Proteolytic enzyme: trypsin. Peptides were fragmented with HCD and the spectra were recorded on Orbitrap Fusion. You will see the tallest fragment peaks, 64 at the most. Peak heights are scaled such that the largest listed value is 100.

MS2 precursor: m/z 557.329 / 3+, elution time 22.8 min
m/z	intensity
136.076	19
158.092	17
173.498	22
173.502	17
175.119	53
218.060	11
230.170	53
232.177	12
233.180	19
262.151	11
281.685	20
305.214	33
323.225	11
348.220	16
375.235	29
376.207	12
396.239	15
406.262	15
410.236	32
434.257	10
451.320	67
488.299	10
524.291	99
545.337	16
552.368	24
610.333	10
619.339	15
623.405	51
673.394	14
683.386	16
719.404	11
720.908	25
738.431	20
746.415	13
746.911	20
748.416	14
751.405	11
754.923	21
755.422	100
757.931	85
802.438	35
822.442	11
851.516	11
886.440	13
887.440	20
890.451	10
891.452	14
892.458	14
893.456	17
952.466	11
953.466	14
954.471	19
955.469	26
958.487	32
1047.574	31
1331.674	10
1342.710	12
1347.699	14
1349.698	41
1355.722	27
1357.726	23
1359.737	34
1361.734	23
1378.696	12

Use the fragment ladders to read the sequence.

With m/z 557.329 and charge 3+, the precursor has a neutral mass of 1668.965 Da.

y ladder, starting at 19.018 for water plus a proton, read from the C-terminus:
y1 451.320: +432.302 = K(+304.21)
y2 552.368: +101.048 = T
y3 623.405: +71.037 = A
y4 738.431: +115.026 = D
y5 851.516: +113.085 = L/I
From the final y ion to the whole peptide (MH+): 818.46 = a gap that this step does not resolve

b ladder (N-terminus first), start = proton (1.007):
b1 406.262: +405.255 = T with the terminal +304.21
b? 1047.574: +641.312 = a gap that this step does not resolve
MH+ - H2O - last b ion: 604.39 = a gap that this step does not resolve

Between the cleavages of b 406.262 and y 851.516, by the precursor mass: 413.20 = a gap that this step does not resolve

Partial sequence: (tmtpro)-T(413.20 Da)LDATK(tmtpro). I and L are not distinguished.

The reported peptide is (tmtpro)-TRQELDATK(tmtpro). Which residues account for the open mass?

413.20 Da is RQE, whose residues add up to 413.202.
Its calculated mass is 1668.966 Da, and the precursor gives 1668.965.

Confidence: 99%
Assignments: 524.291 b6++, 451.320 y1, 623.405 y3, 802.438 b4-NH3, 305.214 cleaved tag, 410.236 b4++, 1047.574 b6, 552.368 y2, 738.431 y4, 281.685 b2++, 545.337 b2-NH3, 406.262 b1, 673.394 b3-NH3, 851.516 y5, 610.333 b8++